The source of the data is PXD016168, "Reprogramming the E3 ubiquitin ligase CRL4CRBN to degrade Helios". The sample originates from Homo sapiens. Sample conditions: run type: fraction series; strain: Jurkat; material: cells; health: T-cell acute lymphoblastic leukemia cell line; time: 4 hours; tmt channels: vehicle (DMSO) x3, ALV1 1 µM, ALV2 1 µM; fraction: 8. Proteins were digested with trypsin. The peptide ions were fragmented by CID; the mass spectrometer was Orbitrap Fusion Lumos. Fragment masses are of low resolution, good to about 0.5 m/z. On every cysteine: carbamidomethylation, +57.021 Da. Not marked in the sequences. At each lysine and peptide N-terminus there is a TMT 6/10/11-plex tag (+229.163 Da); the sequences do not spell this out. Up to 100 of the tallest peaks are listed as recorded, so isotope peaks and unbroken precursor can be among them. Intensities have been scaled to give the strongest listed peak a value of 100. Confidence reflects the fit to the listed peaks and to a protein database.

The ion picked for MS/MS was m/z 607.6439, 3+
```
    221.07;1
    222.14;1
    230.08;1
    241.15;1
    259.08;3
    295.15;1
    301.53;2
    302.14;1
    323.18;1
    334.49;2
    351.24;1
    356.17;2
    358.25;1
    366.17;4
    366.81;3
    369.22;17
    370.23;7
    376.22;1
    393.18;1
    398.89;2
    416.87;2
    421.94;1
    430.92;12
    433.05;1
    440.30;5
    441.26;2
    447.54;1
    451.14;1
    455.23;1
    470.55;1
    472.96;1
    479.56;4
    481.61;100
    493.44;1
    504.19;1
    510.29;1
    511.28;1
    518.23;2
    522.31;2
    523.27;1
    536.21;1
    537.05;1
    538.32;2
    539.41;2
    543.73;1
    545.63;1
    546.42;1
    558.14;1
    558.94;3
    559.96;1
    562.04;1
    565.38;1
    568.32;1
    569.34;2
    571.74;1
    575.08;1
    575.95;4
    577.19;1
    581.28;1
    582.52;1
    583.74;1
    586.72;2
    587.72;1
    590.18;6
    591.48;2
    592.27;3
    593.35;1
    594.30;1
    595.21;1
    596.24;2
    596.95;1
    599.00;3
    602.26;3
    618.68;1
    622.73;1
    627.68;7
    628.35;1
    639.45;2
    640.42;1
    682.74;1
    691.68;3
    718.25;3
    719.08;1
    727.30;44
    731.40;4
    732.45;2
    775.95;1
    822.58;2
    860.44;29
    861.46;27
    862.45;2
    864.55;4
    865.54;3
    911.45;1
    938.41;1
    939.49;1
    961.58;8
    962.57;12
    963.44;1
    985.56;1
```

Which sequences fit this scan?
AGPM[Oxidation]EEPPQAQAPPR (99%)

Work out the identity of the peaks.
y3	369.22
y4	440.30
y6	639.45
y8	864.55
y9	961.58
y9++	481.61
b4	602.26
b5	731.40
b6	860.44
b6++	430.92
b12++	727.30
y4 isotope	441.26